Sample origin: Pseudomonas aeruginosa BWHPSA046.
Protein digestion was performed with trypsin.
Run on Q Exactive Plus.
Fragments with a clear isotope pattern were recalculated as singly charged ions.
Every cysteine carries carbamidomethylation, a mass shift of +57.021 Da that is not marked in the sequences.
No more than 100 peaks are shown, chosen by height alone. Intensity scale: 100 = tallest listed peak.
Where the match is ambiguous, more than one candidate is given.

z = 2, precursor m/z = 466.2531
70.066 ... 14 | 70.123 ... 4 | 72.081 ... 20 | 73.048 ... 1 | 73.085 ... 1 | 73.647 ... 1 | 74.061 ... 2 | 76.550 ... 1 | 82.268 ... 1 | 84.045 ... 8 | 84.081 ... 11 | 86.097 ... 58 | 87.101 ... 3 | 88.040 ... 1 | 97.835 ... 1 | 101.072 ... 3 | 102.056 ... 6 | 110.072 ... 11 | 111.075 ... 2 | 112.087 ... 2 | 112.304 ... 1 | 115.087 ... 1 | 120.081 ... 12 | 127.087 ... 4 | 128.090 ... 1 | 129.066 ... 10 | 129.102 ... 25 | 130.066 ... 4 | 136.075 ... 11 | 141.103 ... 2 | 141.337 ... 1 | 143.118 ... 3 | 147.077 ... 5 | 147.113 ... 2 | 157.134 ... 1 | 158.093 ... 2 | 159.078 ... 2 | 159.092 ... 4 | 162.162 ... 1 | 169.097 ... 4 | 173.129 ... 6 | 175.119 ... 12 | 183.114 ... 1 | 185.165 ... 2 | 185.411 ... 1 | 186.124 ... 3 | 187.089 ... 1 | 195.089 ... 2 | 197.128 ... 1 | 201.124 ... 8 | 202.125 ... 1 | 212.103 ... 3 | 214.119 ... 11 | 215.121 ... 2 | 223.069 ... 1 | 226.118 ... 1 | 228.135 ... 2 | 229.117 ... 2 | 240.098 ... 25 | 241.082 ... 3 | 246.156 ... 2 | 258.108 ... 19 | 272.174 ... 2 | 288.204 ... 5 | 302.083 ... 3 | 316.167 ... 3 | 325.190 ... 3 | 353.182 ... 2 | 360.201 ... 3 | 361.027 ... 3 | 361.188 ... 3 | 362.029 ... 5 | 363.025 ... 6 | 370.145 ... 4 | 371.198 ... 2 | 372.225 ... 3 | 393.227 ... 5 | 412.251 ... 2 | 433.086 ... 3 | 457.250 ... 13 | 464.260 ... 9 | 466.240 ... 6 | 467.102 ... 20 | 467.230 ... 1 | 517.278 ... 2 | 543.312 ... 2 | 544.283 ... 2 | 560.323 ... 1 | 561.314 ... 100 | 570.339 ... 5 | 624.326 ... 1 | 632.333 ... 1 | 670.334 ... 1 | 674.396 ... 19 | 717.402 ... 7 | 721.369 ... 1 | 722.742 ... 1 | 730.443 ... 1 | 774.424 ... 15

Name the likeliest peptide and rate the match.
EQLPAFAR
Confidence: 99%
Not ruled out: none found

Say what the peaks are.
| m/z | ion |
|---|---|
| 70.066 | imm(P) |
| 84.045 | imm(E-18) |
| 86.097 | imm(L/I) |
| 87.101 | imm(L/I)+i |
| 101.072 | imm(Q) |
| 102.056 | a1 |
| 112.087 | imm(R-17) |
| 120.081 | imm(F) |
| 141.103 | internal PA-28 |
| 158.093 | y1-17 |
| 169.097 | internal PA |
| 175.119 | y1 |
| 240.098 | b2-18 |
| 241.082 | b2-17 |
| 246.156 | y2 |
| 258.108 | b2 |
| 316.167 | internal PAF |
| 353.182 | b3-18 |
| 371.198 | b3 |
| 393.227 | y3 |
| 457.250 | p-18^2 |
| 464.260 | y4 |
| 544.283 | y5-17 |
| 561.314 | y5 |
| 674.396 | y6 |